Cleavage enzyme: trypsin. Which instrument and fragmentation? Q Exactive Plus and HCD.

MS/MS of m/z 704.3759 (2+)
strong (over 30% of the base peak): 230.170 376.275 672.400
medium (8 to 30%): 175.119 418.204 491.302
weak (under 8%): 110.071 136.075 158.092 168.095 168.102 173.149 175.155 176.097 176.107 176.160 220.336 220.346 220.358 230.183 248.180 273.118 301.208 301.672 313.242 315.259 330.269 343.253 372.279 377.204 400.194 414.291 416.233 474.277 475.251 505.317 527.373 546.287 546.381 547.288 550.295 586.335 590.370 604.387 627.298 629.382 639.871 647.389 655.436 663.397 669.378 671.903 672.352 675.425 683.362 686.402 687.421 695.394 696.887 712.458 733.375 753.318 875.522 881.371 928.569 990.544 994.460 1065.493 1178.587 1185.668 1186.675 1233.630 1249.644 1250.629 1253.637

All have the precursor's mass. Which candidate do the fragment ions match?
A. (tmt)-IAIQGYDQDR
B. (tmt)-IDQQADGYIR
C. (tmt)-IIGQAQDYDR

(A)

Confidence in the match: 0.99
Interpreted peaks:
136.075 immonium Y
158.092 y1-NH3
175.119 y1
230.170 whole tag
273.118 y2-NH3
315.259 a1
343.253 b1
400.194 y3-H2O
414.291 b2
418.204 y3
527.373 b3
655.436 b4
712.458 b5
753.318 y6
875.522 b6
881.371 y7
990.544 b7
994.460 y8
1065.493 y9
1233.630 b9